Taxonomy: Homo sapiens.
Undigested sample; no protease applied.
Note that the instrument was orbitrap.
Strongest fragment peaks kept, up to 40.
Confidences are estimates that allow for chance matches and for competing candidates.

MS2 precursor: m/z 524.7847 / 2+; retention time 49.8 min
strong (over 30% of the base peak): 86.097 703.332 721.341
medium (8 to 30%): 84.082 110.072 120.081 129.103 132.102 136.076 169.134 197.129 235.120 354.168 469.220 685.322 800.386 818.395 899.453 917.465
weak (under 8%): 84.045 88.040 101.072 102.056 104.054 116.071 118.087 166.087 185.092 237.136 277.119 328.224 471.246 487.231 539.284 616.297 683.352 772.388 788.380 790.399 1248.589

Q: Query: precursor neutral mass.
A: By the relation M = (m/z − 1.00728) × 2, M is 1047.555 Da.

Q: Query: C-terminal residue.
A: Residue: leucine or isoleucine (L/I).

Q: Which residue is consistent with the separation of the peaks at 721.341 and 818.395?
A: The observed gap, 97.054, agrees with the residue mass of proline (P), 97.053.

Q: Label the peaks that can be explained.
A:
  132.10 y1
  328.22 y3
  235.12 b2
  471.25 b4
  721.34 b6
  818.40 b7
  917.47 b8
  354.17 b3-H2O
  616.30 b5-H2O
  703.33 b6-H2O
  800.39 b7-H2O
  899.45 b8-H2O
  790.40 a7
  169.13 int. PV-CO
  185.09 int. SP
  197.13 int. PV
  237.14 int. HV
  487.23 int. HVYS
  86.10 immonium L/I
  110.07 immonium H
  136.08 immonium Y

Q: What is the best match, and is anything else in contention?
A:
1. HPHVYSPVI	99%

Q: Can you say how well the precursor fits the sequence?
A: The calculated m/z equals 524.7824; accordingly, the error equals +4.5 ppm.

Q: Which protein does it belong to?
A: Ataxin-2 (ATXN2, Q99700), residues 1062 to 1070.

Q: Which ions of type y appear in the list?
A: y1 and y3.

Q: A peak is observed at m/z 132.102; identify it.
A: The peak at m/z 132.102 is the ion y1, which here means the last residue (I), charge 1+.